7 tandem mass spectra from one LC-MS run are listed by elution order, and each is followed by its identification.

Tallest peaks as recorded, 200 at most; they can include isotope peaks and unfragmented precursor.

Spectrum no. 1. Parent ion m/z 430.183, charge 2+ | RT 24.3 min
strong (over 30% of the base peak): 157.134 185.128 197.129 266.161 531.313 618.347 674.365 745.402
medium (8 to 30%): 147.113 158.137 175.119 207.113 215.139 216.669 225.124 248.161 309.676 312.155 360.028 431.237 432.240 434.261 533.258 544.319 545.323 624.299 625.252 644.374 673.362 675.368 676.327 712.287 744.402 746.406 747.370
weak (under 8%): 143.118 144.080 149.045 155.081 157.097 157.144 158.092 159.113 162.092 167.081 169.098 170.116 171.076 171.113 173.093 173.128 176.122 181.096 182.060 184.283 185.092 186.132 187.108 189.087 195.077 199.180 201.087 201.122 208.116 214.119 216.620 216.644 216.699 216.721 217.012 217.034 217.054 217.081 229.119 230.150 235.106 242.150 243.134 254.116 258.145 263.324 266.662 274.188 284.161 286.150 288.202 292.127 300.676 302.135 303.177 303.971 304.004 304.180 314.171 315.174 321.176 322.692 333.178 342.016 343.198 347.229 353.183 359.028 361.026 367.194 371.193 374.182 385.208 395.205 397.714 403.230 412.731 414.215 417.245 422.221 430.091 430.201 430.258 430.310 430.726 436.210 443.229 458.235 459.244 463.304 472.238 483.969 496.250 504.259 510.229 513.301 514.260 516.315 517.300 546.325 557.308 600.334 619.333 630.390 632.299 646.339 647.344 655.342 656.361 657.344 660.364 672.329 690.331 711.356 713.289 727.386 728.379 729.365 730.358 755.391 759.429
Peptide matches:
#1 FSDDGYR [good, 90%]
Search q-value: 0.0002
Order not fixed by the main ion series: G5-Y6
Labelled peaks: [(158.092, "y1-NH3"), (175.119, "y1"), (176.122, "y1 M+1"), (207.113, "a2"), (208.116, "a2 M+1"), (235.106, "b2"), (395.205, "y3"), (510.229, "y4"), (625.252, "y5"), (712.287, "y6"), (713.289, "y6 M+1")]
Further peaks fit a co-eluting peptide: NVIPDSSK (2+, m/z 430.23): y1 147.113, b2 214.119, y3 321.176, y5 533.258, y6 646.339, y7 745.402

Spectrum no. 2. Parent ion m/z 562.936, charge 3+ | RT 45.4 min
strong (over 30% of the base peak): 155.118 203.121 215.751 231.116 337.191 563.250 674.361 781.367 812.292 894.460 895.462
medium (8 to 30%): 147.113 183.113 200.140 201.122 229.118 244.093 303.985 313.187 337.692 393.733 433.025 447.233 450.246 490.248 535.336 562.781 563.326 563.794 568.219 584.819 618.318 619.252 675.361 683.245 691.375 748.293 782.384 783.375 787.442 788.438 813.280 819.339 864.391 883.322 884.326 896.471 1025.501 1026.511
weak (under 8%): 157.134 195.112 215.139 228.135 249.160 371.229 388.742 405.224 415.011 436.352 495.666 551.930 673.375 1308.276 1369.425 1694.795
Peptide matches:
#1 QVVHLNLAEDC(+57.02)M(+15.99)NK [firm, 99%]
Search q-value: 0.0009
Order not fixed by the main ion series: Q1-V2, V3-N6, C11-N13
Labelled peaks: [(147.113, "y1"), (200.140, "a2"), (228.135, "b2"), (337.191, "b6-H2O²⁺"), (337.692, "b6-H2O²⁺ M+1"), (393.733, "b7-H2O²⁺"), (447.233, "b4-NH3"), (568.219, "y4"), (673.375, "b6-H2O"), (674.361, "b6-NH3"), (675.361, "b6-NH3 M+1"), (683.245, "y5"), (691.375, "b6"), (748.293, "y6-CH4SO"), (787.442, "b7-NH3"), (788.438, "b7-NH3 M+1"), (812.292, "y6"), (883.322, "y7"), (884.326, "y7 M+1")]

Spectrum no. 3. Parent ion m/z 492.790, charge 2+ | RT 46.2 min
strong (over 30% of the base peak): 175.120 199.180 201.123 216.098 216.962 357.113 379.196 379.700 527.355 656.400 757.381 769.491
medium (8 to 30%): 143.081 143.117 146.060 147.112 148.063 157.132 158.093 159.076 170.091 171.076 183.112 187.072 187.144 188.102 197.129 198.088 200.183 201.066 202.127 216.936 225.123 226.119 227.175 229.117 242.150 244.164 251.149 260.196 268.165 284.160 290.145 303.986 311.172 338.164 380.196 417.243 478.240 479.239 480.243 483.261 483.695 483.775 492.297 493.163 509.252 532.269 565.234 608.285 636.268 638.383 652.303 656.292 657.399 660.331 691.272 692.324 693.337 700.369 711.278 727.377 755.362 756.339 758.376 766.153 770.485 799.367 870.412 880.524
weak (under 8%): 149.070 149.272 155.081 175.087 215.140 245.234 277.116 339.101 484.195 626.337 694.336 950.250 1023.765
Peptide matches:
#1 NTIEGPIIK [firm, 99%]
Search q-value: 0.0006
Order not fixed by the main ion series: N1-T2, G5-I7
Labelled peaks: [(147.112, "y1"), (188.102, "a2"), (198.088, "b2-H2O"), (216.098, "b2"), (260.196, "y2"), (268.165, "internal GPI"), (311.172, "b3-H2O"), (527.355, "y5"), (638.383, "y6-H2O"), (656.400, "y6"), (657.399, "y6 M+1"), (769.491, "y7")]

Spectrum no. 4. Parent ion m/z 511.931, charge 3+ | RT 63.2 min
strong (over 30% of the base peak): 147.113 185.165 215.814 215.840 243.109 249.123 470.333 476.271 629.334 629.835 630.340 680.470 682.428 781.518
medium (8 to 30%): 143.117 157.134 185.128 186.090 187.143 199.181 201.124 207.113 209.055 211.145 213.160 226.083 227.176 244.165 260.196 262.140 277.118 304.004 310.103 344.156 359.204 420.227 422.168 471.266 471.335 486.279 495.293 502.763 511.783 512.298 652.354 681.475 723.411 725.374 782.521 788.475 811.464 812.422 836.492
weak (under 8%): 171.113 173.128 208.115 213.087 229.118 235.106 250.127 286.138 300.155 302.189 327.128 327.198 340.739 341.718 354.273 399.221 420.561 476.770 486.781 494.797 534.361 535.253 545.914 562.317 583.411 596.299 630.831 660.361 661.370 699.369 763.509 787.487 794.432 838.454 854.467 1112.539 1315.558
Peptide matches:
#1 FEPVRGLEAIC(+57.02)DK [good, 95%]
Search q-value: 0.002
Order not fixed by the main ion series: F1-E2, P3-R5, G6-A9
Labelled peaks: [(147.113, "y1"), (249.123, "a2"), (250.127, "a2 M+1"), (262.140, "y2"), (277.118, "b2"), (422.168, "y3"), (535.253, "y4"), (629.334, "b5"), (630.340, "b5 M+1")]

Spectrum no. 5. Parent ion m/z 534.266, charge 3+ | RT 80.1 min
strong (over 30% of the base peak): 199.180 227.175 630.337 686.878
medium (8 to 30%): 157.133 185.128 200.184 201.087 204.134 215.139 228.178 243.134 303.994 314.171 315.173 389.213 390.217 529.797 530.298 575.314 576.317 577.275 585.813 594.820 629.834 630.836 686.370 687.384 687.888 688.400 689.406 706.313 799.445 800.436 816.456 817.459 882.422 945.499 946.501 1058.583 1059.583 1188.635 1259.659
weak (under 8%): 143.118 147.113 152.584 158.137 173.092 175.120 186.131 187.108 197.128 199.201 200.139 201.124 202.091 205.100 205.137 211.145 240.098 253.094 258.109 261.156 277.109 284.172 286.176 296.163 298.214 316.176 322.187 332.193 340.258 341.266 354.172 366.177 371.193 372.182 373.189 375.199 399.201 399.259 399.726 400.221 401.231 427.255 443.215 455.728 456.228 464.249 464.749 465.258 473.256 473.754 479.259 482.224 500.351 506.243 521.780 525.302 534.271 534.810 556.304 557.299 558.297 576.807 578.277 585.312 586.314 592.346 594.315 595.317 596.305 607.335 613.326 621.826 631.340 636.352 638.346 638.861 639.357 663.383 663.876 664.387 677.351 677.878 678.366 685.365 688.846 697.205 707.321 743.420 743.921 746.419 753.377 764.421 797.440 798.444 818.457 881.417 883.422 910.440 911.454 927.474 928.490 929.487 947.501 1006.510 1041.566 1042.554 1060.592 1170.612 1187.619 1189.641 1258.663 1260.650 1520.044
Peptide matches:
#1 DHLLLATMEAMNGGK [good, 90%]
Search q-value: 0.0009
Order not fixed by the main ion series: D1-H2
Labelled peaks: [(147.113, "y1"), (187.108, "y2-NH3"), (204.134, "y2"), (205.137, "y2 M+1"), (253.094, "b2"), (261.156, "y3"), (332.193, "b6²⁺"), (366.177, "b3"), (375.199, "y4"), (479.259, "b4"), (506.243, "y5"), (577.275, "y6"), (578.277, "y6 M+1"), (592.346, "b5"), (663.383, "b6"), (664.387, "b6 M+1"), (706.313, "y7"), (707.321, "y7 M+1"), (746.419, "b7-H2O"), (764.421, "b7"), (1006.510, "b9-H2O")]

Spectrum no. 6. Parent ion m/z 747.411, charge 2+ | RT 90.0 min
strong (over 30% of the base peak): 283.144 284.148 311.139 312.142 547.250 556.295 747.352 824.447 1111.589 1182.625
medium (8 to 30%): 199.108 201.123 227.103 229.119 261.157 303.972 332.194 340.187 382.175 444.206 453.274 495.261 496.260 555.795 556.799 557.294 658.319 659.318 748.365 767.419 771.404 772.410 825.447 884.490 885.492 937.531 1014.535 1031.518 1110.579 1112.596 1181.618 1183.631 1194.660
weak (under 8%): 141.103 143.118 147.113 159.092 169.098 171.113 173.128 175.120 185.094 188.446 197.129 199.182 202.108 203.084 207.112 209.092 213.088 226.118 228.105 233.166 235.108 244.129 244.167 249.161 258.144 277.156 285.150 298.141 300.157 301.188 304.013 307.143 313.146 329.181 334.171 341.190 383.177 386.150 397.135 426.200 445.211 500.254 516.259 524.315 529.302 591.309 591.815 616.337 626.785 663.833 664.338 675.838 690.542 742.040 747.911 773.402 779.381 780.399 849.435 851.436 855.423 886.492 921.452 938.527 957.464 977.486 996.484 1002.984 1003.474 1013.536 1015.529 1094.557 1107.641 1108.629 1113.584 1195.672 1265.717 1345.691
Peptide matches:
#1 DIASGLIGPLIHC(+57.02)K [good, 90%]
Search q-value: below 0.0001
Order not fixed by the main ion series: D1-I2, L6-G8, I11-H12
Labelled peaks: [(147.113, "y1"), (201.123, "a2"), (229.119, "b2"), (300.157, "b3"), (307.143, "y2"), (426.200, "b5-H2O"), (444.206, "b5"), (445.211, "b5 M+1"), (767.419, "y6"), (824.447, "b9"), (825.447, "b9 M+1"), (937.531, "b10"), (938.527, "b10 M+1"), (1107.641, "y10"), (1194.660, "y11"), (1195.672, "y11 M+1"), (1265.717, "y12")]

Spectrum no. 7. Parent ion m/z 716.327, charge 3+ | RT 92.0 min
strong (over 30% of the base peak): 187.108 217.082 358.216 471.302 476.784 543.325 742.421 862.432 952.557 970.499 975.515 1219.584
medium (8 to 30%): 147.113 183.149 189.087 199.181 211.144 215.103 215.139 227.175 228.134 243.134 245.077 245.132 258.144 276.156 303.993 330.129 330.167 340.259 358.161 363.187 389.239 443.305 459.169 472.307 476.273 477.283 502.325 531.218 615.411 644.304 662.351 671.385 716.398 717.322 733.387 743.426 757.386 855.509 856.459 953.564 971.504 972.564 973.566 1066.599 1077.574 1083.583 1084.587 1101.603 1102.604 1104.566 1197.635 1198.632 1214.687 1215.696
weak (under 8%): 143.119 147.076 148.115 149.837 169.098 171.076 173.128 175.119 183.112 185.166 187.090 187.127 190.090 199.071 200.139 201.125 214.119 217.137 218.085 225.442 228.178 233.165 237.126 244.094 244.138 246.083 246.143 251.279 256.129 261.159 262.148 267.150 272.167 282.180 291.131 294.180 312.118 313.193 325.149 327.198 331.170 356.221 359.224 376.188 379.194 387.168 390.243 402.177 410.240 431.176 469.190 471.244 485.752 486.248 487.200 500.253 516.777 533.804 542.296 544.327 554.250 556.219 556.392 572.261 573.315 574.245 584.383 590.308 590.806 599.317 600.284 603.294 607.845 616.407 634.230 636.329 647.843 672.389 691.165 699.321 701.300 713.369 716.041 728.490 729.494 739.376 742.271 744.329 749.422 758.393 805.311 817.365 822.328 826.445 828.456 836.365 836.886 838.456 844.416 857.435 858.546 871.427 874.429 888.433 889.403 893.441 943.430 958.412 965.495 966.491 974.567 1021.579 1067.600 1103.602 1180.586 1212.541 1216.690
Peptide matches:
#1 VDTDGNGYISC(+57.02)SELNDLFK [good, 90%]
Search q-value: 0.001
Order not fixed by the main ion series: V1-D2, T3-D4, G5-Y8, I9-C11, S12-E13, N15-L17
Labelled peaks: [(147.113, "y1"), (148.115, "y1 M+1"), (187.108, "a2"), (215.103, "b2"), (294.180, "y2"), (431.176, "b4"), (636.329, "y5"), (749.422, "y6"), (822.328, "b8"), (958.412, "y17-NH3²⁺"), (965.495, "y8"), (966.491, "y8 M+1")]
Further peaks fit a co-eluting peptide: SELEDEILILEK (2+, m/z 715.88): b2 217.082, y2 276.156, b3 330.167, y3 389.239, y4 502.325, y5 615.411, y6 728.490, y8 972.564, y9 1101.603, y10 1214.687

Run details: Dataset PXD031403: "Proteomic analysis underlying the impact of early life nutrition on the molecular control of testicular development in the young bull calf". Organism of origin: Bos taurus. Recorded for this sample: material: testes parenchyma. The digesting enzyme was trypsin. Which instrument and fragmentation? Q Exactive and HCD.